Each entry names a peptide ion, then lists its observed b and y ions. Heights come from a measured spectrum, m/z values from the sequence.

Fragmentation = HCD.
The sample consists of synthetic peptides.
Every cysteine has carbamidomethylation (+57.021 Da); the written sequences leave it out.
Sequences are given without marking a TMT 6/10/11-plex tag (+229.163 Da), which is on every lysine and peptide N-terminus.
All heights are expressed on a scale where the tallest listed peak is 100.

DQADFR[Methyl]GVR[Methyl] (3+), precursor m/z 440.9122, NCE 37
189.135	11	y1
258.174	1	y4 2+
331.708	100	y5 2+
345.197	3	b1
345.224	10	y3
473.256	5	b2
488.770	3	y8 2+
544.293	3	b3
659.320	15	b4

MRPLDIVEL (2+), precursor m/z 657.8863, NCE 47
132.102	8	y1
361.211	7	b1
364.228	4	b4 2+
421.741	100	b5 2+
473.297	1	y4
477.785	3	y8 2+
478.283	5	b6 2+
517.312	5	b2
527.818	2	b7 2+
614.365	2	b3
727.449	2	b4
798.461	1	y7
842.476	28	b5
955.560	3	b6

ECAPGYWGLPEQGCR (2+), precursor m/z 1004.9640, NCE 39
175.119	23	y1
335.150	3	y2
359.213	64	b1
392.171	11	y3
519.243	100	b2
520.230	42	y4
590.281	54	b3
649.272	3	y5
687.333	5	b4
744.355	22	b5
746.325	43	y6
859.409	7	y7
907.418	24	b6
916.431	21	y8
1093.497	7	b7
1102.510	12	y9
1150.519	16	b8
1263.603	5	b9
1265.573	4	y10
1322.595	4	y11
1419.647	18	y12
1490.685	5	y13
1650.715	4	y14

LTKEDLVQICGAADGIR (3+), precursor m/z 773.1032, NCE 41
175.119	32	y1
288.203	2	y2
343.254	12	b1
345.224	80	y3
401.284	3	b3 2+
444.302	5	b2
460.251	3	y4
465.805	4	b4 2+
523.318	100	b5 2+
531.289	3	y5
579.860	22	b6 2+
602.326	4	y6
629.395	16	b7 2+
659.347	9	y7
693.424	17	b8 2+
749.966	2	b9 2+
819.378	10	y8
858.492	1	b11 2+
930.602	1	b4
932.462	6	y9
1045.629	8	b5
1060.520	5	y10
1158.714	3	b6
1257.782	2	b7
1272.673	4	y12
1387.700	1	y13

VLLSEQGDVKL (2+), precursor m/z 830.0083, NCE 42
329.239	100	b1
442.323	72	b2
489.360	28	y2
555.407	27	b3
588.428	34	y3
642.439	13	b4
703.455	4	y4
760.477	9	y5
764.461	1	b10 2+
771.481	9	b5
888.535	5	y6
899.540	4	b6
956.561	2	b7
1017.578	3	y7
1071.588	14	b8
1104.610	8	y8
1170.657	3	b9
1217.694	4	y9
1330.778	2	y10

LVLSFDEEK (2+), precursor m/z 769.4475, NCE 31
343.254	99	b1
376.276	51	y1
442.323	100	b2
505.318	29	y2
555.407	70	b3
634.361	85	y3
642.439	32	b4
749.388	31	y4
789.507	18	b5
896.456	31	y5
904.534	65	b6
983.488	92	y6
1033.577	19	b7
1096.572	82	y7
1162.619	25	b8
1195.641	85	y8

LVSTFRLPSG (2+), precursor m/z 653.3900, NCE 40
163.071	5	y2
260.124	94	y3
343.254	100	b1
373.208	14	y4
442.323	60	b2
467.290	98	b6 2+
523.832	9	b7 2+
529.355	28	b3
572.358	4	b8 2+
630.402	59	b4
676.378	11	y6
777.471	33	b5
864.457	36	y8
963.526	61	y9

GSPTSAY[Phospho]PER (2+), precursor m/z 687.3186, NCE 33
175.119	100	y1
287.192	33	b1
304.162	6	y2
374.224	75	b2
401.214	42	y3
572.324	16	b4
644.244	10	y4
659.356	18	b5
715.281	12	y5
730.393	23	b6
802.313	11	y6
973.423	64	b7
1000.414	44	y8
1087.446	10	y9
1199.518	43	b9

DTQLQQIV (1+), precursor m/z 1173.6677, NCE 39
118.086	1	y1
231.170	1	y2
345.197	50	b1
446.245	42	b2
574.303	100	b3
687.387	40	b4
815.446	34	b5
943.505	14	b6
1056.589	1	b7

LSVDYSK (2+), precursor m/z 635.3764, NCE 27
343.254	52	b1
376.276	11	y1
430.286	22	b2
463.308	16	y2
529.355	18	b3
644.382	100	b4
741.398	25	y4
807.445	10	b5
840.466	11	y5
894.477	5	b6
927.498	41	y6

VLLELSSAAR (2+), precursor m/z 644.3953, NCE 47
175.119	100	y1
246.156	10	y2
317.193	8	y3
329.239	78	b1
404.225	9	y4
442.323	54	b2
491.257	7	y5
555.407	34	b3
604.341	17	y6
684.449	44	b4
733.384	4	y7
797.533	6	b5
846.468	3	y8
884.565	2	b6
959.552	3	y9
1113.672	4	b9

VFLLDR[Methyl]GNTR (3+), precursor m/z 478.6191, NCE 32
175.119	22	y1
276.167	3	y2
309.178	100	y5 2+
329.239	19	b1
366.691	33	y6 2+
390.210	3	y3
423.233	2	y7 2+
447.231	29	y4
476.307	41	b2
479.775	3	y8 2+
494.313	8	b6 2+
553.309	20	y9 2+
579.845	15	b8 2+
589.391	46	b3
617.348	6	y5
630.369	20	b9 2+
702.475	8	b4
817.502	26	b5

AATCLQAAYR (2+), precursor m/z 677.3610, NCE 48
175.119	100	y1
301.207	62	b1
338.182	15	y2
372.244	50	b2
409.219	12	y3
473.292	48	b3
480.257	14	y4
608.315	7	y5
633.323	99	b4
721.399	6	y6
746.407	26	b5
874.465	13	b6
881.430	3	y7
945.503	3	b7
982.477	3	y8
1053.515	3	y9